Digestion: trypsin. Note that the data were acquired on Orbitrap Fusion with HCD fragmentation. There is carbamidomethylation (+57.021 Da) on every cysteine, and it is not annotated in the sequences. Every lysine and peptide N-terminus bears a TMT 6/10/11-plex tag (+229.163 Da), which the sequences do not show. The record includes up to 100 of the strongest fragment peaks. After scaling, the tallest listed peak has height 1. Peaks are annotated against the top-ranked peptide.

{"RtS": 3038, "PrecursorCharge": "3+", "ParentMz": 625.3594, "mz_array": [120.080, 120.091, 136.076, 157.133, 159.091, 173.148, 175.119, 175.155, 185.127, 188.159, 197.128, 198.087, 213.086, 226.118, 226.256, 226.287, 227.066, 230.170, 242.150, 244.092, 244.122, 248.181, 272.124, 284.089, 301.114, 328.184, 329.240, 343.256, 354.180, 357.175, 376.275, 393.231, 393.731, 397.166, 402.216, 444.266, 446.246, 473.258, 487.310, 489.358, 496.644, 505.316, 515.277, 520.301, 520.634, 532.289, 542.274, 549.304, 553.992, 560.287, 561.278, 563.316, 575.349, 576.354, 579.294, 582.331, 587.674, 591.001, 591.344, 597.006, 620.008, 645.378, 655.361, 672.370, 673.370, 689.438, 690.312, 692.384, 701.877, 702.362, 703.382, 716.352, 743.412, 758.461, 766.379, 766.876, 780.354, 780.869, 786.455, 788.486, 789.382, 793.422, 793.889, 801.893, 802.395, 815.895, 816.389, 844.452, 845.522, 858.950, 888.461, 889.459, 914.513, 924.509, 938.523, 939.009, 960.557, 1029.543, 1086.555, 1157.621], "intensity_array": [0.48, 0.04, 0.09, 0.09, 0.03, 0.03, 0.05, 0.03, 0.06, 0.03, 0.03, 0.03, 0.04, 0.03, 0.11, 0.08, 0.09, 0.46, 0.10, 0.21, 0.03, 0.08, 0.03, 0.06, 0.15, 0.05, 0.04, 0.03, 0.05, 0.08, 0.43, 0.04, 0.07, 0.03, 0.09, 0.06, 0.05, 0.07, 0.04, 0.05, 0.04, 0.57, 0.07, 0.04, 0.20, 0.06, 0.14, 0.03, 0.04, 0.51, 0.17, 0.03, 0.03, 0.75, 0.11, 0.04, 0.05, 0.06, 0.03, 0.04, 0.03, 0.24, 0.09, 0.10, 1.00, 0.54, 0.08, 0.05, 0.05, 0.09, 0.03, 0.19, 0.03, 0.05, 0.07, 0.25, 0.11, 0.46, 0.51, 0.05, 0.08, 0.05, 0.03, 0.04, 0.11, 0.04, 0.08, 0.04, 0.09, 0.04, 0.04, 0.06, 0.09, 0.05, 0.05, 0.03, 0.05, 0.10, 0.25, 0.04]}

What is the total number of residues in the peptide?
14 residues.

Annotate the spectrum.
* 376.275 = y1
* 505.316 = y2
* 576.354 = y3
* 689.438 = y4
* 845.522 = y6
* 960.557 = y7
* 402.216 = b2
* 473.258 = b3
* 560.287 = b4
* 673.370 = b5
* 786.455 = b6
* 914.513 = b7
* 1029.543 = b8
* 1086.555 = b9
* 487.310 = y2-H2O
* 542.274 = b4-H2O
* 655.361 = b5-H2O
* 532.289 = a4
* 645.378 = a5
* 758.461 = a6
* 157.133 = internal LA-CO
* 185.127 = internal LA
* 242.150 = internal LQ
* 244.092 = internal QD
* 272.124 = internal DGV
* 301.114 = internal QDG
* 357.175 = internal LQD
* 230.170 = whole tag

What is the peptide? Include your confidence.
GDASLLQDGVLAEK
How sure: 0.99

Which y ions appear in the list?
y1, y2, y3, y4, y6 and y7.